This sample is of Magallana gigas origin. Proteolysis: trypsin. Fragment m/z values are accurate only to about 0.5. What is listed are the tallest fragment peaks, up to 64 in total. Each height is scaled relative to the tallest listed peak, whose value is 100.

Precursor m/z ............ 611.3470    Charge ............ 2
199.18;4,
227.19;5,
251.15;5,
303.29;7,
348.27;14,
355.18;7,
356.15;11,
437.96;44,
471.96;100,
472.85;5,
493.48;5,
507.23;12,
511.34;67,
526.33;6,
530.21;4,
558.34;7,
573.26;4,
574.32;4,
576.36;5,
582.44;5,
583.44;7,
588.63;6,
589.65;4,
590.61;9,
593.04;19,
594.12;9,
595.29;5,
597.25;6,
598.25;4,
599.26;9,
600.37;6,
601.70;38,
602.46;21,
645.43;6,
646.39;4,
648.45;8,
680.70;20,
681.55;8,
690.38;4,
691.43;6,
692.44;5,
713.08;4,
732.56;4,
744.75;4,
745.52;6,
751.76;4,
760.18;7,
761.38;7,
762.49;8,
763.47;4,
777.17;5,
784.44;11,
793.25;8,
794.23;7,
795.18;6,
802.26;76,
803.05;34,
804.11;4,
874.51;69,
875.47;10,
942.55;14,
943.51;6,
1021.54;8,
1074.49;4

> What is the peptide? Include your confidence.
SLFPEPLPPPK
Chance of being right: 0.99
Could also be: none

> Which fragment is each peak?
227.19 = y2-17 | 348.27 = b3 | 437.96 = y8^2 | 511.34 = y9^2 | 574.32 = b5 | 648.45 = y6 | 784.44 = b7 | 874.51 = y8 | 875.47 = y8 iso1 | 1021.54 = y9

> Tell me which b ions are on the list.
b3, b5 and b7.

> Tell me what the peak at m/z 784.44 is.
The ion observed at m/z 784.44 is b7. It represents the first 7 residues (SLFPEPL), charge 1+.

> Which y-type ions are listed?
y6, y8 and y9.